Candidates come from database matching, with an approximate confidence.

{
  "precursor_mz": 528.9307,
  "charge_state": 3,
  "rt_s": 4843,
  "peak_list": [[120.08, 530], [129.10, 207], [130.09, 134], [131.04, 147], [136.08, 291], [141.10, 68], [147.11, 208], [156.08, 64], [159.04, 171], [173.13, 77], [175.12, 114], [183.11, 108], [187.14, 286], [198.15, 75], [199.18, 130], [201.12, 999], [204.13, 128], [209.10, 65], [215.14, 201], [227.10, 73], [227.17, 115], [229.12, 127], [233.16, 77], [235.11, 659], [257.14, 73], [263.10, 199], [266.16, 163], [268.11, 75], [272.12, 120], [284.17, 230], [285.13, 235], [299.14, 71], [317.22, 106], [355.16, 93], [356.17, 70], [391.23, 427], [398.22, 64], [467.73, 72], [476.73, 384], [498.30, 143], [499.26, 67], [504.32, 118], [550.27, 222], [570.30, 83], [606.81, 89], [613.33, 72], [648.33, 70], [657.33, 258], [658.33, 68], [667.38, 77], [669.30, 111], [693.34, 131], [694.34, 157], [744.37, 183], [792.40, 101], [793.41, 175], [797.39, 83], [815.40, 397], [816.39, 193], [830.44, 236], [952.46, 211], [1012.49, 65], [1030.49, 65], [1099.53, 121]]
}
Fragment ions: 147.11 -> y1 +K, 284.17 -> y2 +H, 498.30 -> y4 +TL, 613.33 -> y5 +D, 744.37 -> y6 +M, 815.40 -> y7 +A, 952.46 -> y8 +H, 476.73 -> y8 2+, 1099.53 -> y9 +F, 550.27 -> y9 2+, 606.81 -> y10 2+ +L, 657.33 -> y11 2+ +T, 159.04 -> b1 +[+43.0058]-D, 272.12 -> b2 +I, 129.10 -> y1-H2O, 130.09 -> y1-NH3, 266.16 -> y2-H2O, 797.39 -> y7-H2O, 467.73 -> y8-H2O 2+, 648.33 -> y11-H2O 2+, 355.16 -> b3-H2O, 131.04 -> a1, 356.17 -> int FHA, 398.22 -> int LFH, 120.08 -> imm. F
Possible sequences: {"[+43.0058]-DITLFHAMDTLHK": 0.99}
Mods: carbamylation on the N-terminus
Chemical formula: C70H109N19O21S
Calculated monoisotopic mass: 1583.7766 Da
Backbone bonds with an ion: 11 of 12
Protein: Metastasis-associated protein MTA1 (MTA1, Q13330)
Residues: 248-260
Protein's organism: Homo sapiens
Neutral mass: 1583.770 Da

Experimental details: The sample comes from Homo sapiens. Recorded for this sample: run type: fraction series; strain: HEK293; material: cells; dose: 1 mg peptide; fraction: 03. Proteins were digested with trypsin. The experiment used HCD for fragmentation.